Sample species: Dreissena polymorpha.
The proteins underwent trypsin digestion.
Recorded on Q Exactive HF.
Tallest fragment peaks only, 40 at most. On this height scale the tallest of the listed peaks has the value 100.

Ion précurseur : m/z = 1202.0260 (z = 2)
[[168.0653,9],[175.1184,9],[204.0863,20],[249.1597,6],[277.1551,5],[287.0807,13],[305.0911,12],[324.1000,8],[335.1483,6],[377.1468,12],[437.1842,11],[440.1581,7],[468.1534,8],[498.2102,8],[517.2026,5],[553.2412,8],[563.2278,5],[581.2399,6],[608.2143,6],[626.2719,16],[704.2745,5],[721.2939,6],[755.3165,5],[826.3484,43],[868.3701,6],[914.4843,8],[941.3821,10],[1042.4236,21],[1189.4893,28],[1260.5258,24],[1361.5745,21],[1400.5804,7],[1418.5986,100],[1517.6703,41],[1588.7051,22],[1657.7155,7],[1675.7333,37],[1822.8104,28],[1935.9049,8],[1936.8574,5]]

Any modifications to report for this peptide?
Yes. To be listed: carbamidomethylation on C3 and carbamidomethylation on C20.

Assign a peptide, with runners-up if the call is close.
GSC[+57.0215]YLFSAVGTAFTDAEQYC[+57.0215]R - 0.99

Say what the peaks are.
175.1184	y1
249.1597	YL-CO internal
277.1551	YL internal
287.0807	b3-H2O
305.0911	b3
324.1000	C[+57.0215]Y internal
335.1483	y2
437.1842	C[+57.0215]YL internal
440.1581	a4
468.1534	b4
498.2102	y3
553.2412	a5
563.2278	b5-H2O
581.2399	b5
626.2719	y4
755.3165	y5
826.3484	y6
868.3701	b8-H2O
941.3821	y7
1042.4236	y8
1189.4893	y9
1260.5258	y10
1361.5745	y11
1400.5804	y12-H2O
1418.5986	y12
1517.6703	y13
1588.7051	y14
1657.7155	y15-H2O
1675.7333	y15
1822.8104	y16
1935.9049	y17

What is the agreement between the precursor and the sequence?
Calc. m/z 1202.0226, error +2.8 ppm.